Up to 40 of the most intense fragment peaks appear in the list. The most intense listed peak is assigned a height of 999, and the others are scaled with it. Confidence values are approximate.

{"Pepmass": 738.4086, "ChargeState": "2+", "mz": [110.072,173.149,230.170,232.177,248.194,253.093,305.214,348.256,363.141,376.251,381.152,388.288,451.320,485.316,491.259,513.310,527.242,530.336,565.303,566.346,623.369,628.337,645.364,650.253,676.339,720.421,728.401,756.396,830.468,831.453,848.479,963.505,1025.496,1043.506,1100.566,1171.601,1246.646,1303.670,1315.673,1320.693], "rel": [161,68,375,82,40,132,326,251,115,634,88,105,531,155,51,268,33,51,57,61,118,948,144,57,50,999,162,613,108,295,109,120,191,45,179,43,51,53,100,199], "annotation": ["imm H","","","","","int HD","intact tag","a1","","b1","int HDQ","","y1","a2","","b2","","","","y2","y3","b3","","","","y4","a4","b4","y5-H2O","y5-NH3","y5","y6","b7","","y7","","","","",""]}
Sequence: [+304.2071]-AHDQPGDK[+304.2071] (confidence 99%)
Mods: a TMTpro tag on the N-terminus and a TMTpro tag on K8
Chemical formula: C51[13C]14H104N14[15N]4O20
Monoisotopic mass: 1474.8025 Da
Cleavages seen: 7 of 7
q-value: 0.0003
Protein's organism: Homo sapiens
Neutral mass: 1474.803 Da
Order not fixed by the main ion series: none

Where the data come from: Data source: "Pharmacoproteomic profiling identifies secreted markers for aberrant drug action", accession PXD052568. In terms of species, the sample is from Homo sapiens. Experimental condition: strain: HepaRG. The peptides come from proteins digested with trypsin.